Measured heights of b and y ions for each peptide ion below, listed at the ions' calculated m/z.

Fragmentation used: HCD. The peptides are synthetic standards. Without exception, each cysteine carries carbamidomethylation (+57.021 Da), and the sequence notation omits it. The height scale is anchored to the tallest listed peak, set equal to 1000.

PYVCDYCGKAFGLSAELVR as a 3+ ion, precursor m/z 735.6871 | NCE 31
'175.119','196' (y1)
'261.123','1000' (b2)
'274.187','55' (y2)
'294.179','65' (y5^2+)
'360.192','212' (b3)
'387.271','125' (y3)
'516.314','88' (y4)
'520.222','93' (b4)
'587.351','152' (y5)
'595.848','58' (y11^2+)
'607.752','124' (b10^2+)
'624.359','62' (y12^2+)
'635.249','155' (b5)
'674.383','574' (y6)
'704.374','129' (y13^2+)
'785.906','233' (y14^2+)
'787.467','173' (y7)
'798.313','67' (b6)
'843.419','175' (y15^2+)
'844.489','836' (y8)
'923.435','667' (y16^2+)
'958.343','32' (b7)
'972.969','754' (y17^2+)
'991.557','792' (y9)
'1015.365','32' (b8)
'1054.501','248' (y18^2+)
'1062.594','771' (y10)
'1143.460','24' (b9)
'1190.689','78' (y11)
'1247.711','166' (y12)
'1407.741','89' (y13)
'1570.805','25' (y14)

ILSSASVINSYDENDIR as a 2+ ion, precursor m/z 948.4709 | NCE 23
'175.119','174' (y1)
'227.175','110' (b2)
'288.203','169' (y2)
'472.277','123' (b5)
'517.273','117' (y4)
'559.309','113' (b6)
'658.377','190' (b7)
'669.320','196' (y11^2+)
'761.342','163' (y6)
'835.387','351' (y15^2+)
'924.406','240' (y7)
'1011.438','344' (y8)
'1125.481','806' (y9)
'1238.565','1000' (y10)
'1337.633','247' (y11)
'1424.665','433' (y12)

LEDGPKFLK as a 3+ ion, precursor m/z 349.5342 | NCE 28
'147.113','835' (y1)
'204.136','8' (y3^2+)
'243.134','108' (b2)
'260.197','191' (y2)
'268.184','14' (y4^2+)
'316.710','143' (y5^2+)
'345.221','1000' (y6^2+)
'358.161','30' (b3)
'402.734','500' (y7^2+)
'407.265','287' (y3)
'415.182','17' (b4)
'467.256','761' (y8^2+)
'535.360','127' (y4)
'632.413','145' (y5)
'640.330','50' (b6)
'689.434','358' (y6)
'787.398','256' (b7)
'804.461','120' (y7)

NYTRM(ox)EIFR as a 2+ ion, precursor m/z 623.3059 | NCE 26
'175.119','1000' (y1)
'278.114','234' (b2)
'322.187','167' (y2)
'435.271','725' (y3)
'535.262','74' (b4)
'564.314','78' (y4)
'566.284','76' (y8^2+)
'711.349','216' (y5)
'811.340','515' (b6)
'924.424','415' (b7)
'1071.493','553' (b8)

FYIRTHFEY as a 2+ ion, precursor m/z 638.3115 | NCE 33
'182.081','264' (y1)
'311.139','150' (b2)
'409.719','397' (b6^2+)
'483.246','240' (y7^2+)
'483.253','240' (b7^2+)
'547.775','334' (b8^2+)
'564.777','51' (y8^2+)
'580.324','90' (b4)
'595.251','22' (y4)
'681.372','112' (b5)
'696.299','23' (y5)
'818.431','1000' (b6)
'852.400','130' (y6)
'965.484','446' (y7)
'965.499','446' (b7)
'1094.542','48' (b8)
'1128.547','96' (y8)

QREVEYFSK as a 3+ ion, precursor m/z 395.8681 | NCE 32
'147.113','456' (y1)
'191.110','18' (y3^2+)
'207.608','51' (b3^2+)
'234.145','1000' (y2)
'272.642','19' (y4^2+)
'285.167','125' (b2)
'381.213','499' (y3)
'414.210','474' (b3)
'513.278','262' (b4)
'529.269','20' (y8^2+)
'544.277','304' (y4)
'642.321','265' (b5)
'673.319','84' (y5)
'805.384','34' (b6)

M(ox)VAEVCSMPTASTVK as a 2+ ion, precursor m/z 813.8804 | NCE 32
'147.113','78' (y1)
'247.111','769' (b2)
'318.148','868' (b3)
'347.229','163' (y3)
'434.261','181' (y4)
'447.191','493' (b4)
'505.298','154' (y5)
'546.259','78' (b5)
'606.346','55' (y6)
'703.398','1000' (y7)
'834.439','201' (y8)
'921.471','475' (y9)
'1081.502','905' (y10)
'1180.570','567' (y11)
'1309.613','481' (y12)
'1380.650','653' (y13)